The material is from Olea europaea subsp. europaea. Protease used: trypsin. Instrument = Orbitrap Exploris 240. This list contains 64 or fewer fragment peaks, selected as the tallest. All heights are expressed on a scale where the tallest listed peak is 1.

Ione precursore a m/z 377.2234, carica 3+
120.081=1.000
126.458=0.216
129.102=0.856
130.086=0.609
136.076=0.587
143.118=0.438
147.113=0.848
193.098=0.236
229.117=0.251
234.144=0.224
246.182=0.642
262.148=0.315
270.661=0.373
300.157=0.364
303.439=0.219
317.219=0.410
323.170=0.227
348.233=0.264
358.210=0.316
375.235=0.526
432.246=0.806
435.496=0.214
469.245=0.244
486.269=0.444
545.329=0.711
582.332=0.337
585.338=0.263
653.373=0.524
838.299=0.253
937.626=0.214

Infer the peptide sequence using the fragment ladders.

The precursor, m/z 377.2234 with charge state 3+, has neutral mass 1128.648 Da.

y series from the C-terminal end, starting value H2O + H+ (19.018):
y1 147.113: +128.095 = K
y2 246.182: +99.069 = V
y3 317.219: +71.037 = A
y4 432.246: +115.027 = D
y5 545.329: +113.083 = L/I
The gap from the last y ion to the whole peptide (MH+) is 584.33, which corresponds to an unresolved gap

b series, N-terminal end first, starting from the mass of a proton (1.007):
b? 358.210: +357.203 = an unresolved gap
b? 486.269: +128.059 = Q
b? 585.338: +99.069 = V

Putting the steps together: [gap 357.203]QVLDAVK. This is not a full sequence. Leu and Ile weigh the same, so both are written L.

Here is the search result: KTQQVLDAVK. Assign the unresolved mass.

The gap of 357.203 is KTQ, calculated 357.201.
The whole peptide comes to 1128.650 Da, against 1128.648 measured.

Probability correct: 0.99
Peak assignments: 147.113 y1, 246.182 y2, 317.219 y3, 432.246 y4, 545.329 y5, 358.210 b3, 486.269 b4, 585.338 b5, 129.102 y1-H2O, 130.086 y1-NH3, 469.245 b4-NH3, 229.117 LD internal, 300.157 LDA internal